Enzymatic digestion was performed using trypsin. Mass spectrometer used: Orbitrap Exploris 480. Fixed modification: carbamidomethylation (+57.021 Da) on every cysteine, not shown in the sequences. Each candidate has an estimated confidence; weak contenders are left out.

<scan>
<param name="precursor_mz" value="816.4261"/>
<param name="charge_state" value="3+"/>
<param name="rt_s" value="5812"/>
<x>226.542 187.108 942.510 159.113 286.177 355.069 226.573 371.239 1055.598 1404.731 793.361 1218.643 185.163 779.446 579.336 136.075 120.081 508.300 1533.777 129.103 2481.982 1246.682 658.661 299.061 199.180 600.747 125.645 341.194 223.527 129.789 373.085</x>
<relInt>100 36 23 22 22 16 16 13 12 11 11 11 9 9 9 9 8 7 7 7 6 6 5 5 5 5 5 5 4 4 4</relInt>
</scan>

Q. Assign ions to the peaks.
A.
371.239	y3
508.300	y4
579.336	y5
779.446	y7
942.510	y8
1055.598	y9
1218.643	y10
1404.731	y11
1533.777	y12
187.108	b2
286.177	b3
159.113	a2
136.075	immonium Y

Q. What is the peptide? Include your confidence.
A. SVVLGDLTEEWYLYSIAHPVR (prob. 99%)

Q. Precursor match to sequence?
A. Compared with the calculated m/z (816.4250), the error amounts to +1.3 ppm.

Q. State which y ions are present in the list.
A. y3, y4, y5, y7, y8, y9, y10, y11 and y12.

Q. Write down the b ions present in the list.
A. b2 and b3.